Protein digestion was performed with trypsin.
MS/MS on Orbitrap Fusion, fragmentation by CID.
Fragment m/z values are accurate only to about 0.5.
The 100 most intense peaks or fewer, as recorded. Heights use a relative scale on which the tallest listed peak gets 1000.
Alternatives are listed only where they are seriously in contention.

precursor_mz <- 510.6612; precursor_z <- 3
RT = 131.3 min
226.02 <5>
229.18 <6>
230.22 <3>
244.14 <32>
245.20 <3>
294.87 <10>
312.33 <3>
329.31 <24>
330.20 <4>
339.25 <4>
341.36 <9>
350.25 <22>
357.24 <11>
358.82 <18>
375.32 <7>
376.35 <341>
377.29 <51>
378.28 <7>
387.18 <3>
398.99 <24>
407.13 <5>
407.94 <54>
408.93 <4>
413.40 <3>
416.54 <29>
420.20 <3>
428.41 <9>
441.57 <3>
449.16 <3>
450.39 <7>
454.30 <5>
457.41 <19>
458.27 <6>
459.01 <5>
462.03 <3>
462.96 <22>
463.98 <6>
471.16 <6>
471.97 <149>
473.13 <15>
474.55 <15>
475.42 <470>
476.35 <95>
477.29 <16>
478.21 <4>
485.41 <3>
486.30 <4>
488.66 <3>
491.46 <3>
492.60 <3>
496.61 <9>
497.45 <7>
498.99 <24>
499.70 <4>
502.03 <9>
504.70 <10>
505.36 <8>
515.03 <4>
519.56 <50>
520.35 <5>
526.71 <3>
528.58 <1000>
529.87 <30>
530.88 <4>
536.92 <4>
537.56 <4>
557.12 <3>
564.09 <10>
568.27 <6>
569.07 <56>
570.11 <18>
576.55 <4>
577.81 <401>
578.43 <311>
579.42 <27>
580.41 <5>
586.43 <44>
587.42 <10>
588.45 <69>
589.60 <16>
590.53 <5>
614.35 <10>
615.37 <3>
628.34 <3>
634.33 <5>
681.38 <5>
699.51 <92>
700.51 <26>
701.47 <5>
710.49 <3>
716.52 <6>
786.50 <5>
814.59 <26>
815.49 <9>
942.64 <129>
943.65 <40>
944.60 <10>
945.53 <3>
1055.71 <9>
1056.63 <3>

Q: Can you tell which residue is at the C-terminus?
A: K, that is, lysine.

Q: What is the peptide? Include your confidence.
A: {"(tmt)-VVGTIDQLVK(tmt)": 0.99}

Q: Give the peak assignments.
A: [(528.58, "b8(2+)"), (475.42, "y2"), (577.81, "b9(2+)"), (376.35, "y1"), (471.97, "b7(2+)"), (942.64, "b7"), (476.35, "y2 M+1"), (699.51, "b5"), (588.45, "y3"), (569.07, "b9-18(2+)"), (377.29, "y1 M+1"), (519.56, "b8-18(2+)"), (586.43, "b4"), (943.65, "b7 M+1"), (416.54, "y5(2+)"), (814.59, "b6"), (700.51, "b5 M+1"), (329.31, "b1"), (398.99, "b6-18(2+)"), (462.96, "b7-18(2+)"), (350.25, "b5(2+)"), (589.60, "y3 M+1"), (587.42, "b4 M+1"), (815.49, "b6 M+1")]

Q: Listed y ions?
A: y1, y2, y3 and y5.

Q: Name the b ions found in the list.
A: b1, b4, b5, b6, b7, b8 and b9.